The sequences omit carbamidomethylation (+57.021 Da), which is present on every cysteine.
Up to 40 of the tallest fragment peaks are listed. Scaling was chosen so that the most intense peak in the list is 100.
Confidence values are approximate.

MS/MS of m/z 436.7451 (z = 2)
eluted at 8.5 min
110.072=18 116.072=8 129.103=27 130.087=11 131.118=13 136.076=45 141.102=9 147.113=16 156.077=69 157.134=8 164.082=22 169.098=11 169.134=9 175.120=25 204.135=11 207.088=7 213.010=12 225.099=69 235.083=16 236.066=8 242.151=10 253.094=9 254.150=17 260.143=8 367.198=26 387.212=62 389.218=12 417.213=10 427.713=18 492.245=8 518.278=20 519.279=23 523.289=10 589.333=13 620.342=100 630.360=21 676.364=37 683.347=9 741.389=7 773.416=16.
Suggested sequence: VPSSIQNK
Posterior probability: 99%
Modified residues: none; Elemental formula: C37H65N11O13; Calculated mass: 871.4763 Da; Precursor mass error: -0.8 ppm; Bonds covered: 5 of 7; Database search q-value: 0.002; Source protein: Alpha-mannosidase (man2b1, A0A8M2BH83); Termini: one end was not made by the enzyme; Order not fixed by the main ion series: S4-I5, Q6-N7
Peak labels: y1 = 147.113, y3 = 389.218, y5 = 589.333, y6 = 676.364, y7 = 773.416, y7^2+ = 387.212, y1-H2O = 129.103, y1-NH3 = 130.087, a2 = 169.134

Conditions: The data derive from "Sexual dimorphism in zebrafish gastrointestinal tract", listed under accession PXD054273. In terms of species, the sample is from Danio rerio. Proteolysis was carried out with trypsin. Setup: Q Exactive HF, HCD.